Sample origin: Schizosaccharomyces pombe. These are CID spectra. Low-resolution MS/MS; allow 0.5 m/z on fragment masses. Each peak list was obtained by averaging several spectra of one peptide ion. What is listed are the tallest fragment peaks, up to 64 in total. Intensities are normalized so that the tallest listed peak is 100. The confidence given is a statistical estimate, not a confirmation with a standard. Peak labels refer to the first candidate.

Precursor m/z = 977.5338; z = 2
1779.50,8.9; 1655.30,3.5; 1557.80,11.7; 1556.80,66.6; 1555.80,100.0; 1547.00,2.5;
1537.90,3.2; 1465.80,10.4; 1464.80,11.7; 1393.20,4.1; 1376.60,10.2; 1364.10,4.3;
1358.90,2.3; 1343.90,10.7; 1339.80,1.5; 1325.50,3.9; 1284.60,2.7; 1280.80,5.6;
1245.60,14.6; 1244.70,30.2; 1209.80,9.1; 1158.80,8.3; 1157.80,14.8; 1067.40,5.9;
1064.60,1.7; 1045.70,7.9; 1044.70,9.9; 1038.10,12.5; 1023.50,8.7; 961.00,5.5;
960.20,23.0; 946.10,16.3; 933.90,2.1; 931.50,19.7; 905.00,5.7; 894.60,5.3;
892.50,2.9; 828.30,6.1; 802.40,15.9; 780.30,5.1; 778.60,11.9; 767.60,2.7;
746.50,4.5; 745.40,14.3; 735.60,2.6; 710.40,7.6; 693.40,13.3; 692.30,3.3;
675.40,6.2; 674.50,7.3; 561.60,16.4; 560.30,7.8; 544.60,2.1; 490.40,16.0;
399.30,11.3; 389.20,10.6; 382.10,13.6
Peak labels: 389.20 y3 | 490.40 y4 | 561.60 y5 | 674.50 y6 | 802.40 y7 | 931.50 y8 | 1044.70 y9 | 1157.80 y10 | 1244.70 y11 | 1343.90 y12 | 1555.80 y14 | 778.60 y14++ | 828.30 y15++ | 399.30 b5 | 710.40 b8 | 1023.50 b11 | 1280.80 b13 | 1464.80 b15 | 382.10 b5-NH3 | 692.30 b8-H2O | 693.40 b8-NH3 | 780.30 b9-NH3 | 892.50 b10-H2O | 1376.60 b14-NH3 | 1045.70 y9 isotope | 1158.80 y10 isotope | 1245.60 y11 isotope | 1465.80 b15 isotope | 1556.80 y14 isotope
Interpretation: GAGNVPDVSLLEQLATTIR
Confidence: 99%
Mods: none; Molecular formula: C84H144N24O29; Cleavages seen: 12 of 18